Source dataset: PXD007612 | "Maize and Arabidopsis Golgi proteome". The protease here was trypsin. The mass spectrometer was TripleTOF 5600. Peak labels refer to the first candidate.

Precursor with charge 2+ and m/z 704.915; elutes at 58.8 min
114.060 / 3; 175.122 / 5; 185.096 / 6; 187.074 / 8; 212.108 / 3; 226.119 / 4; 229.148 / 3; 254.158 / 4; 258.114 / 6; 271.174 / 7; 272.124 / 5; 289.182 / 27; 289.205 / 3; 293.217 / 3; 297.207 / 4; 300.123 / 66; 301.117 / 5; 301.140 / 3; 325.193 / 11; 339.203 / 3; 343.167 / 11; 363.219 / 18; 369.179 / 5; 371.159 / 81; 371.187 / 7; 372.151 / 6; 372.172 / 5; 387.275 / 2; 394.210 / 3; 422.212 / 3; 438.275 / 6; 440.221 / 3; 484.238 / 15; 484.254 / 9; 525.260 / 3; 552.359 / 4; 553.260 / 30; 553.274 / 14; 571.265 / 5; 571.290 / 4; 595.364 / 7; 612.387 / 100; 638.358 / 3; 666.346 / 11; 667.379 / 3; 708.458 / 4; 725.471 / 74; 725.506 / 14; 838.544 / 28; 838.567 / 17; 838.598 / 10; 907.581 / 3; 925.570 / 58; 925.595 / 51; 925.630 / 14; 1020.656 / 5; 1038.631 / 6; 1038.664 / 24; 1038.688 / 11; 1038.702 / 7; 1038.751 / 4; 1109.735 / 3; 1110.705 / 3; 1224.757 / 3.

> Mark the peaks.
m/z 175.122: y1
m/z 387.275: y3
m/z 612.387: y6
m/z 725.471: y7
m/z 838.544: y8
m/z 925.595: y9
m/z 1038.664: y10
m/z 1109.735: y11
m/z 1224.757: y12
m/z 114.060: b1
m/z 185.096: b2
m/z 300.123: b3
m/z 371.159: b4
m/z 484.238: b5
m/z 571.265: b6
m/z 271.174: y2-NH3
m/z 595.364: y6-NH3
m/z 708.458: y7-NH3
m/z 907.581: y9-H2O
m/z 1020.656: y10-H2O
m/z 553.260: b6-H2O
m/z 666.346: b7-H2O
m/z 272.124: a3
m/z 343.167: a4
m/z 187.074: internal AD
m/z 226.119: internal PGA
m/z 258.114: internal ADA
m/z 325.193: internal PGAV
m/z 339.203: internal IPGA
m/z 438.275: internal PGAVL

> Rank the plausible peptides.
[Acetyl]-AADALSIIPGAVLR (prob. 0.99)

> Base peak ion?
That's y6 at m/z 612.387, in other words the last 6 residues (PGAVLR), charge 1+.